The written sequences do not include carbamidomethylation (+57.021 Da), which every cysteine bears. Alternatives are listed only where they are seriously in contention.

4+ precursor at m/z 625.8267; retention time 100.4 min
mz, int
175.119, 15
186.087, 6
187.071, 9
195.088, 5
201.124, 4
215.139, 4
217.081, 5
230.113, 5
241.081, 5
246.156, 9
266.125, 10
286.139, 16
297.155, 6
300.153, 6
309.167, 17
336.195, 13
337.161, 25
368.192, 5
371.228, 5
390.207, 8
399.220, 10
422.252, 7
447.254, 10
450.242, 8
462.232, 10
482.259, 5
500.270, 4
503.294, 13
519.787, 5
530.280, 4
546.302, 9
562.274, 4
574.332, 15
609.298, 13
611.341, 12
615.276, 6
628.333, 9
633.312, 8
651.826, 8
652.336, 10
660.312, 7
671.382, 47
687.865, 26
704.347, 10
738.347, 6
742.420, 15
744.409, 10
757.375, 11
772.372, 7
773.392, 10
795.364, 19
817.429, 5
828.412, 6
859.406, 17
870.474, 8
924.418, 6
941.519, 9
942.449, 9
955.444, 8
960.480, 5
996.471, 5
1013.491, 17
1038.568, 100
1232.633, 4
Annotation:
- 175.119: y1+
- 390.207: y3+
- 503.294: y4+
- 574.332: y5+
- 671.382: y6+
- 336.195: y6++
- 742.420: y7+
- 870.474: y8+
- 941.519: y9+
- 1038.568: y10+
- 519.787: y10++
- 1232.633: y12+
- 652.336: y13++
- 687.865: y14++
- 744.409: y15++
- 286.139: b3+
- 399.220: b4+
- 500.270: b5+
- 628.333: b6+
- 757.375: b7+
- 828.412: b8+
- 942.449: b9+
- 1013.491: b10+
- 482.259: b5-H2O+
- 996.471: b10-NH3+
- 371.228: a4+
- 186.087: int. AN
- 187.071: int. GE
- 195.088: int. GH
- 215.139: int. LT
- 230.113: int. TQ
- 266.125: int. AGH
- 297.155: int. PAQ
- 300.153: int. GEL
- 337.161: int. AAGH
- 368.192: int. PAQA
Best match: VGELTQEANALAAGHPAQAPAINTR - 99%
Modifications: none
Chemical formula: C106H174N34O36
Calculated monoisotopic mass: 2499.2830 Da
Protein's organism: Mus musculus
Order not shown by the fragments: V1-E3, G14-H15, N23-T24

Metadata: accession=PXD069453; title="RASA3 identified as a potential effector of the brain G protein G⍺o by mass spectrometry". This sample is of Mus musculus origin. Sample conditions: material: whole brain lysate immunoprecipitate; treatment: control IgG IP; extract: gel plug in-gel tryptic digest. Protease used: trypsin. MS/MS acquired on Q Exactive Plus.